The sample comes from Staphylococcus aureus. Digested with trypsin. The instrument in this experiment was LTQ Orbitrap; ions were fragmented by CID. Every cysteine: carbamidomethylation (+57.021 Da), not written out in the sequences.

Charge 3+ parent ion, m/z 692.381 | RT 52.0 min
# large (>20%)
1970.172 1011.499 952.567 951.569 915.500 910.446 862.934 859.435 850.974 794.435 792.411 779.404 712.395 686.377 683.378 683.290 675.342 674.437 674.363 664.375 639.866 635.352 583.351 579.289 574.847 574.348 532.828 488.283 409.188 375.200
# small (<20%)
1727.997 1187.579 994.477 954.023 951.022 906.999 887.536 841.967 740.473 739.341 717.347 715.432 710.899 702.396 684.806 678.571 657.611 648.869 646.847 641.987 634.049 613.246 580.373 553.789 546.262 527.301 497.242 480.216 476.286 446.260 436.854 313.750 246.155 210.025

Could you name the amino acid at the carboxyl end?
That is arginine (R).

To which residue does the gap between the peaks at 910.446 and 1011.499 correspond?
The separation is 101.053, consistent with threonine (T) at residue mass 101.048.

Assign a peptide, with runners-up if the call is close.
ATLRPDLAILTMSGFLEAR
Reliability: very strong

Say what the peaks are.
639.866 [b12-H2O++], 779.404 [y7], 915.500 [b17++], 850.974 [b16++], 583.351 [b11++], 675.342 [y6-NH3], 674.363 [y6-H2O], 375.200 [y3], 532.828 [b10++], 686.377 [precursor-H2O+++], 910.446 [y8], 574.847 [b11-NH3++], 1011.499 [y9], 635.352 [y5], 574.348 [b11-H2O++], 683.378 [b13-H2O++], 488.283 [y4], 712.395 [b14-NH3++], 952.567 [b9 M+1], 951.569 [b9], 794.435 [b15++], 648.869 [b12++], 994.477 [y9-NH3], 841.967 [b16-H2O++], 497.242 [y9-H2O++], 951.022 [b18++], 476.286 [b9++], 246.155 [y2], 702.396 [y13-H2O++], 553.789 [y10-H2O++]

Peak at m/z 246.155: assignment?
The peak at m/z 246.155 is the ion y2, which here means the last 2 residues (AR), charge 1+.

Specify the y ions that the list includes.
y2, y3, y4, y5, y7, y8 and y9.

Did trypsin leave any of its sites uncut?
Zero missed sites.

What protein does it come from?
Transcriptional regulator (EIG94_07310, A0AB74E781), residues 34 to 52; the same sequence is also encoded elsewhere (other genes: 6).